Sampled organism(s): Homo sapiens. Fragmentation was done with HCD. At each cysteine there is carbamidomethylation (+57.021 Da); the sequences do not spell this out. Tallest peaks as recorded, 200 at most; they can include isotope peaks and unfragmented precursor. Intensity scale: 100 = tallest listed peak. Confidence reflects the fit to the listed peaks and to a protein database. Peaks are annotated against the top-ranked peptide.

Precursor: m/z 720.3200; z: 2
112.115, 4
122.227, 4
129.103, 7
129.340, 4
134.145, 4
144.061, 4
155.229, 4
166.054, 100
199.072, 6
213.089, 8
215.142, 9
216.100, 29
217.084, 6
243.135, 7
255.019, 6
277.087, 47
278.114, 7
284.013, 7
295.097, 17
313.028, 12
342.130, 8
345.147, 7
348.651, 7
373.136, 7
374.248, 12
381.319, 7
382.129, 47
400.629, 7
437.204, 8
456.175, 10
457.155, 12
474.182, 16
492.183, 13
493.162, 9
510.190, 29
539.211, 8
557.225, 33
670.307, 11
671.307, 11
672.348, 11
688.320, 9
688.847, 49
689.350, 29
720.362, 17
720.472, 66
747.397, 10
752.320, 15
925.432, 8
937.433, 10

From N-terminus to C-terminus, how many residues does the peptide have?
It has 12 residues.

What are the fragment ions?
y1 = 166.054 | y2 = 295.097 | y3 = 382.129 | y4 = 510.190 | y6 = 752.320 | b2 = 216.100 | b3 = 345.147 | b4 = 474.182 | b6 = 688.320 | y2-H2O = 277.087 | y4-H2O = 492.183 | y4-NH3 = 493.162 | b2-NH3 = 199.072 | b4-H2O = 456.175 | b4-NH3 = 457.155 | b5-H2O = 557.225 | b6-H2O = 670.307 | int. TI = 215.142 | int. SE = 217.084 | int. LE = 243.135 | int. NEE = 373.136

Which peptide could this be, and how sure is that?
TNEETILEQSEM(ox) - secure

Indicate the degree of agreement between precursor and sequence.
We calculate m/z 720.3140, so the error is +8.4 ppm.

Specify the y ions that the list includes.
y1, y2, y3, y4 and y6.

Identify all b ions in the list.
b2, b3, b4 and b6.